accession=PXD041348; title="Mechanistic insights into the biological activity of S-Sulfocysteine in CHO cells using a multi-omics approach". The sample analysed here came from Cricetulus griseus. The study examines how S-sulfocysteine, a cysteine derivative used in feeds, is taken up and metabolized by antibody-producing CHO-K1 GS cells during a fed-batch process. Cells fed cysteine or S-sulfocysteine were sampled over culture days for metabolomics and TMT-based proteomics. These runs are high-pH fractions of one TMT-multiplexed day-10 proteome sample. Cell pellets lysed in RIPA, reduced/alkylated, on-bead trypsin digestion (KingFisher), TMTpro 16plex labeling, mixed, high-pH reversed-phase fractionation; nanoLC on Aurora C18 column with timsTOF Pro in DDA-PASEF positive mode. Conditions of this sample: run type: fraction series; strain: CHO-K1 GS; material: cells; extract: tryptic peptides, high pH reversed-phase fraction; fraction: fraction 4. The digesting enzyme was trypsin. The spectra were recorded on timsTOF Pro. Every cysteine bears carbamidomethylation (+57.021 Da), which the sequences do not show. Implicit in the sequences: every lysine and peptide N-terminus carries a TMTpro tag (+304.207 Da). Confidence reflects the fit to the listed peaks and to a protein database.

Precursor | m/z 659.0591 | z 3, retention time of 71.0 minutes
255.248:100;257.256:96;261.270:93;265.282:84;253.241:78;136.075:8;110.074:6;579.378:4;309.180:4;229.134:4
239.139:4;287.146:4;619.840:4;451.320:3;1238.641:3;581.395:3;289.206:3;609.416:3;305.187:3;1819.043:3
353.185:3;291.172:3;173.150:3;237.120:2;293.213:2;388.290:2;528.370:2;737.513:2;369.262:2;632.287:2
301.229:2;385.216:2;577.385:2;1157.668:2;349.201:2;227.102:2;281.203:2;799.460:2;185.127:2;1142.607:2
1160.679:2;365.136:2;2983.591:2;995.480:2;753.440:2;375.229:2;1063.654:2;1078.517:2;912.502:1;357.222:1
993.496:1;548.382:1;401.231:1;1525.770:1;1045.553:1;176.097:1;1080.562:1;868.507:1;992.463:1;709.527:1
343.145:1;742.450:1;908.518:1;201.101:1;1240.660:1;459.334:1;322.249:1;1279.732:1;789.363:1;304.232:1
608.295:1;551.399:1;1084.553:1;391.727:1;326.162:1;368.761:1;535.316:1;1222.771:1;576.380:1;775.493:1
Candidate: KPPMNGYQK
ID confidence: 90%
Precursor error: +0.6 ppm | Order not fixed by the main ion series: P2-N5
Annotated peaks: y1 = 451.32; y2 = 579.38; y3 = 742.45; y4 = 799.46; y8 = 1238.64; y8++ = 619.84; b1 = 737.51; b1++ = 369.26; y4-NH3++ = 391.73; a1 = 709.53; immonium Y = 136.08